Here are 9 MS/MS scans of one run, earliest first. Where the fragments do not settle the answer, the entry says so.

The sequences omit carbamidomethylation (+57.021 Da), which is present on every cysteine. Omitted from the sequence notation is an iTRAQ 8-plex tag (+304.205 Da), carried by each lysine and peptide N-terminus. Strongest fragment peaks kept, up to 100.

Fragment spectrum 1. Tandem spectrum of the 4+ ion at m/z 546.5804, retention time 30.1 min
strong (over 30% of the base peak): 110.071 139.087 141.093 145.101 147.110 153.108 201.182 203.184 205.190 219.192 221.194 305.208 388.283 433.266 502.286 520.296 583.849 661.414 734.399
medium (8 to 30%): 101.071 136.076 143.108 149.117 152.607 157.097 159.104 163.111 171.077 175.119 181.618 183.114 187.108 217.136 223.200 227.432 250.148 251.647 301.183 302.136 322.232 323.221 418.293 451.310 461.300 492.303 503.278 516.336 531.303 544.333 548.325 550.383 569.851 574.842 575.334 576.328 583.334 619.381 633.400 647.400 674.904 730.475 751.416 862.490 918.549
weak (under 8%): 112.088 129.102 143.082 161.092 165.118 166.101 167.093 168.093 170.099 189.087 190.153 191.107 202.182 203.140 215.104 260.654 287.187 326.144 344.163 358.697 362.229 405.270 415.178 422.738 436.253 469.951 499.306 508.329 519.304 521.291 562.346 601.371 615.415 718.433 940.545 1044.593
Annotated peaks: y2+ at 550.383 | y4+ at 730.475 | y6+ at 918.549 | b1+ at 433.266 | b2+ at 520.296 | b3+ at 619.381 | b4+ at 734.399 | b5++ at 583.849 | b6++ at 633.400 | y3-H2O+ at 615.415 | b2-H2O+ at 502.286 | b2-NH3+ at 503.278 | b3-H2O+ at 601.371 | b5-H2O++ at 574.842 | b5-NH3++ at 575.334 | b7-H2O++ at 674.904 | b8-H2O++ at 718.433 | a1+ at 405.270 | a2+ at 492.303 | int. VDK at 647.400 | imm(Q) at 101.071
Rank 1: QSVDKVTSPT[-18.0106]KV 45%; alternatively QSVDKVT[-18.0106]SPTKV 35%; alternatively QSVDKVTS[-18.0106]PTKV 5%

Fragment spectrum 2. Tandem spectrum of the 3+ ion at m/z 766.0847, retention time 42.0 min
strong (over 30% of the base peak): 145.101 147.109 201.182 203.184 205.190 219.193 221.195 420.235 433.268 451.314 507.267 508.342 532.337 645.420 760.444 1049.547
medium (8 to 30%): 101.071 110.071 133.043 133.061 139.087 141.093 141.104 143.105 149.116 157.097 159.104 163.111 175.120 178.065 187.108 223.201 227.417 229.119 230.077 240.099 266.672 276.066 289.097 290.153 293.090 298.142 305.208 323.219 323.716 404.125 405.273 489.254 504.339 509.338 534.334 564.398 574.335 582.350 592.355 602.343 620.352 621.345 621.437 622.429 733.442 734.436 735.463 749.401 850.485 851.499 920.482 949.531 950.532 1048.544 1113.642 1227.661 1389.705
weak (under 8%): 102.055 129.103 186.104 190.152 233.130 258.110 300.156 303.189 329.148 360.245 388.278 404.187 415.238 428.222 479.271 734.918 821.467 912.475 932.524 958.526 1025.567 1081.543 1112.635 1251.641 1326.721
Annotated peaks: y1+ at 451.314 | y2+ at 508.342 | y4+ at 735.463 | y5+ at 850.485 | b1+ at 433.268 | b2+ at 532.337 | b3+ at 645.420 | b4+ at 760.444 | b5+ at 920.482 | b6+ at 1048.544 | y6-NH3+ at 932.524 | a1+ at 405.273 | a2+ at 504.339 | int. LAD at 300.156 | imm(Q) at 101.071 | imm(C(cam)) at 133.043 | cleaved tag at 305.208 | b6+ isotope at 1049.547
Rank 1: QVIDCQLADVN[+0.9840]NIGK 90%

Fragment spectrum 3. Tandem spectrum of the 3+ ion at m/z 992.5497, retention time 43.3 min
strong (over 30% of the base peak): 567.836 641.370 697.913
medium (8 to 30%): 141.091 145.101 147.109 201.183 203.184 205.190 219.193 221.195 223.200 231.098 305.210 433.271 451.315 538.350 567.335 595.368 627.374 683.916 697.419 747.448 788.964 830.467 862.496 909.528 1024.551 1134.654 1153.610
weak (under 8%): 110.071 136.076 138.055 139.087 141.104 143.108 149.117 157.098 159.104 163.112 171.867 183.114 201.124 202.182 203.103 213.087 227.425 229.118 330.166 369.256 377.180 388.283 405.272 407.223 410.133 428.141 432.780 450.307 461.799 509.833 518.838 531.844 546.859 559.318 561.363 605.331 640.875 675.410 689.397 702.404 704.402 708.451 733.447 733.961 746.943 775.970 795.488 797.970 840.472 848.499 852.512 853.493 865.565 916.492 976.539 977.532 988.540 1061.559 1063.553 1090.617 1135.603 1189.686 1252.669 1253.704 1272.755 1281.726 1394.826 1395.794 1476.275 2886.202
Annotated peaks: y1+ at 451.315 | y2+ at 538.350 | y3+ at 595.368 | y4+ at 708.451 | y5+ at 795.488 | y6+ at 852.512 | y7+ at 909.528 | y8+ at 1024.551 | y9+ at 1153.610 | y10+ at 1252.669 | b1+ at 433.271 | b2+ at 865.565 | b3++ at 461.799 | b5+ at 1134.654 | b5++ at 567.836 | b6+ at 1281.726 | b6++ at 641.370 | b7+ at 1394.826 | b7++ at 697.913 | b8++ at 747.448 | b9++ at 797.970 | b10++ at 862.496 | b12++ at 976.539 | y9-H2O+ at 1135.603 | b5-NH3++ at 559.318 | b7-NH3++ at 689.397 | b9-H2O++ at 788.964 | b10-H2O++ at 853.493 | a1+ at 405.272 | int. VT-H2O at 183.114 | int. VT at 201.124 | int. TE-CO at 203.103 | int. PD at 213.087 | int. EV at 229.118 | int. TE at 231.098 | int. VTE at 330.166 | int. KGPD at 702.404 | cleaved tag at 305.210
Rank 1: QKGPDFLVTEVEN[+0.9840]GGSLGSK 90%

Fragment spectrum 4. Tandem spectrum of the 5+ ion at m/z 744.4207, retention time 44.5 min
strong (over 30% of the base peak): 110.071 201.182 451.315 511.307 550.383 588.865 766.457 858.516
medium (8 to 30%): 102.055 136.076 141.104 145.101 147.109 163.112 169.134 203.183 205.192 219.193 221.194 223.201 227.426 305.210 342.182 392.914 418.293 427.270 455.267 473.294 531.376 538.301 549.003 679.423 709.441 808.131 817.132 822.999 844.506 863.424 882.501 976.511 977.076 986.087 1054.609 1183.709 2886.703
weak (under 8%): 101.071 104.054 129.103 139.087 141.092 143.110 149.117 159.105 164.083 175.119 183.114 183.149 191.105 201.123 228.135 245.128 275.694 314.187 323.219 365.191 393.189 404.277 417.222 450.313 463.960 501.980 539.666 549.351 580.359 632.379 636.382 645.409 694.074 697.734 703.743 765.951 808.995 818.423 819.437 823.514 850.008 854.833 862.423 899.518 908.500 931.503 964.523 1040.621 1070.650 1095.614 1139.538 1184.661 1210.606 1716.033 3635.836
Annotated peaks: y1+ at 451.315 | y2+ at 550.383 | y2++ at 275.694 | y3+ at 679.423 | y5+ at 908.500 | b5++ at 588.865 | b5+++ at 392.914 | b6++ at 645.409 | b7++ at 709.441 | b7+++ at 473.294 | b8++ at 766.457 | b8+++ at 511.307 | b9++ at 822.999 | b9+++ at 549.003 | b10+ at 1716.033 | b10++ at 858.516 | b13++ at 986.087 | b14++ at 1054.609 | b17+++ at 817.132 | b18+++ at 854.833 | b5-NH3++ at 580.359 | b10-NH3++ at 850.008 | b13-H2O++ at 977.076 | int. NL at 228.135 | int. PF at 245.128 | int. PPF at 342.182 | int. PGTH at 393.189 | int. PPFI at 455.267 | imm(Q) at 101.071 | imm(E) at 102.055 | imm(H) at 110.071 | cleaved tag at 305.210
Rank 1: RKPADLQNLAPGTHPPFITFNN[+0.9840]EVK 70%; alternatively RKPADLQNLAPGTHPPFITFN[+0.9840]NEVK 20%

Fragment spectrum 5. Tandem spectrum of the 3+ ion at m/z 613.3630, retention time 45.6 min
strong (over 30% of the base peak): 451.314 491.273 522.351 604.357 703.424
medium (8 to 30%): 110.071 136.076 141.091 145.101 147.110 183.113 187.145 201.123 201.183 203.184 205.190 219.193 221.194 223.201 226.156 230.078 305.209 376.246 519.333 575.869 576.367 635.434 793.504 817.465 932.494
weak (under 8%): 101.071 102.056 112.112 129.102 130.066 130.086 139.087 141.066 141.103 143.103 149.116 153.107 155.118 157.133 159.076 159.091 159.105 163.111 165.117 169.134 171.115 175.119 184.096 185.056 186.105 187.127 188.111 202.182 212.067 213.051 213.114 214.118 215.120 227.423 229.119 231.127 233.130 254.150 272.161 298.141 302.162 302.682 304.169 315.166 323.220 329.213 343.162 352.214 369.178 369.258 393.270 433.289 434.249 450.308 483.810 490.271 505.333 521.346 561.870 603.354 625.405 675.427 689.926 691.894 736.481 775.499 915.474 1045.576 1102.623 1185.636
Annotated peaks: y1+ at 451.314 | y2+ at 522.351 | y3+ at 635.434 | y4+ at 736.481 | y5+ at 793.504 | b1+ at 376.246 | b2+ at 491.273 | b3+ at 604.357 | b4+ at 703.424 | b5+ at 817.465 | b6+ at 932.494 | b7+ at 1045.576 | y5-H2O+ at 775.499 | b9-H2O+ at 1185.636 | a3+ at 576.367 | a4+ at 675.427 | int. GT-H2O at 141.066 | int. GT at 159.076 | int. DL-CO at 201.123 | int. VN at 214.118 | int. DL at 229.119 | cleaved tag at 305.209
Rank 1: ADLVNN[+0.9840]LGTIAK 98%

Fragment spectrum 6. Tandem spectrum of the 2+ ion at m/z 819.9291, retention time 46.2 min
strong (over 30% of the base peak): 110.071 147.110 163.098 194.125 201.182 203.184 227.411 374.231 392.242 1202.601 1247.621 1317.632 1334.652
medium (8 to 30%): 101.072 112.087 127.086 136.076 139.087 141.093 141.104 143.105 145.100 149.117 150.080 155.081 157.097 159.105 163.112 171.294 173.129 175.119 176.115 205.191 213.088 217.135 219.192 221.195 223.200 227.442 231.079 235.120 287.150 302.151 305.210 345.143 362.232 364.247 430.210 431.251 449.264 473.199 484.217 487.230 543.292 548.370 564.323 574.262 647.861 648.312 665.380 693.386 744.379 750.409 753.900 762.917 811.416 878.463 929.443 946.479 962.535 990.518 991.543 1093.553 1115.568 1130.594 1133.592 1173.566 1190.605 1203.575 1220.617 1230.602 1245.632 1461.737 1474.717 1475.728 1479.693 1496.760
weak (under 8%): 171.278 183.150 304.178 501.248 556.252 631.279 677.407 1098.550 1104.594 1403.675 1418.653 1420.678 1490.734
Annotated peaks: y3+ at 345.143 | y4+ at 501.248 | y5+ at 648.312 | y8+ at 946.479 | y9+ at 1093.553 | y10+ at 1190.605 | y11+ at 1247.621 | b1+ at 392.242 | b2+ at 449.264 | b4+ at 693.386 | b5+ at 750.409 | b6+ at 878.463 | b7+ at 991.543 | b9++ at 647.861 | b11++ at 753.900 | y4-NH3+ at 484.217 | y5-NH3+ at 631.279 | y6-NH3+ at 744.379 | y8-NH3+ at 929.443 | y10-NH3+ at 1173.566 | y11-NH3+ at 1230.602 | b2-H2O+ at 431.251 | a1+ at 364.247 | precursor-NH3++ at 811.416 | int. GPF at 302.151 | int. PFGQ at 430.210 | int. PFGQI at 543.292 | imm(Q) at 101.072 | imm(R-NH3) at 112.087 | cleaved tag at 305.210
Rank 1: SGPFGQIFRPDN 50%; alternatively SGPFGQLFRPDN 50%

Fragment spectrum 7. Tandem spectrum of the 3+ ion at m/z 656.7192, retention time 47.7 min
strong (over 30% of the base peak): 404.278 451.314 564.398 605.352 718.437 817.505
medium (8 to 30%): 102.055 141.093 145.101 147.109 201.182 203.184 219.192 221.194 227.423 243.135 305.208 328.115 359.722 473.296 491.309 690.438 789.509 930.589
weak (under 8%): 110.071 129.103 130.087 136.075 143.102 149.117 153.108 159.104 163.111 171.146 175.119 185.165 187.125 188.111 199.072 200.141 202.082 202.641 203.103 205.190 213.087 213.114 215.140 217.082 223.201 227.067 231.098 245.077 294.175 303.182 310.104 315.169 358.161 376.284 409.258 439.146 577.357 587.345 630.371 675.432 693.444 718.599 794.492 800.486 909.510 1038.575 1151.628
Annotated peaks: y1+ at 451.314 | y2+ at 564.398 | y3+ at 693.444 | y4+ at 794.492 | y5+ at 909.510 | y7+ at 1151.628 | b1+ at 404.278 | b2+ at 491.309 | b3+ at 605.352 | b4+ at 718.437 | b5+ at 817.505 | b6+ at 930.589 | y3-H2O+ at 675.432 | b2-H2O+ at 473.296 | b3-H2O+ at 587.345 | b5-NH3+ at 800.486 | a1+ at 376.284 | a3+ at 577.357 | a4+ at 690.438 | a5+ at 789.509 | int. DT-H2O at 199.072 | int. SN at 202.082 | int. TE-CO at 203.103 | int. TE-H2O at 213.087 | int. IE-CO at 215.140 | int. DT at 217.082 | int. ED-H2O at 227.067 | int. TE at 231.098 | int. IE at 243.135 | int. ED at 245.077 | int. IED at 358.161 | imm(E) at 102.055 | cleaved tag at 305.208
Rank 1: VSNLVIEDTELK 99%

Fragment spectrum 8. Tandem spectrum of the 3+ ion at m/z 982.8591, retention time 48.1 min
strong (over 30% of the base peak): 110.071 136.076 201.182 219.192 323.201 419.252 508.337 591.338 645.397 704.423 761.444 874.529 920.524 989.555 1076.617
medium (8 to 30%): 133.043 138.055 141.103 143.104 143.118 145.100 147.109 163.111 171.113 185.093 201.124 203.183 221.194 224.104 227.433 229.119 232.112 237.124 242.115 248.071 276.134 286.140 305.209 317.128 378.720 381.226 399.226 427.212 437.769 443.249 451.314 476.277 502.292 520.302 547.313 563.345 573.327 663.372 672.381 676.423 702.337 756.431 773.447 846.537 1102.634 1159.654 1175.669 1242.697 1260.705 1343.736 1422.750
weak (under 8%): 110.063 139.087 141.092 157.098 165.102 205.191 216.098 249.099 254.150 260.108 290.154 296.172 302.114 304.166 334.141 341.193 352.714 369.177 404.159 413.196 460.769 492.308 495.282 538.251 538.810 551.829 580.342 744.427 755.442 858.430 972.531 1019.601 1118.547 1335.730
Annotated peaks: none made
Rank 1: unknown

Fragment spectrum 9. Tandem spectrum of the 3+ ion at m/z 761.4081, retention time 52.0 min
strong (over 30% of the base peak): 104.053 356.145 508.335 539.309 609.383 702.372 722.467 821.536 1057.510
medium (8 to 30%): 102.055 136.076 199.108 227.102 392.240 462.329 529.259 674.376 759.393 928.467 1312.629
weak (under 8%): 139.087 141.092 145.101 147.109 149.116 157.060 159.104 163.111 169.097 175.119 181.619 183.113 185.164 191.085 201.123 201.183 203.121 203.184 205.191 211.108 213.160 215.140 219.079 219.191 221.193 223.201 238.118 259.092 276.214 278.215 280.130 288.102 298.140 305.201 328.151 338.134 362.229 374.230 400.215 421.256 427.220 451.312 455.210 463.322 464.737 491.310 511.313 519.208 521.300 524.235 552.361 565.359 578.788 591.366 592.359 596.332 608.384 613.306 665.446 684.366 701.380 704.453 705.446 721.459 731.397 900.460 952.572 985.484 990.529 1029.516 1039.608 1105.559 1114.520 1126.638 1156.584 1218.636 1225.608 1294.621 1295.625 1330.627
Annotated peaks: none made
Rank 1: not identified

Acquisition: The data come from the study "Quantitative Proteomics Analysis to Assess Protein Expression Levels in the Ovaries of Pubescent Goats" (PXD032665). organism=Capra hircus. Experimental condition: strain: Anhui white goat; material: ovary; itraq mix: prepubertal and pubertal ovaries. Proteins were digested with trypsin. Analysis was carried out on Q Exactive HF.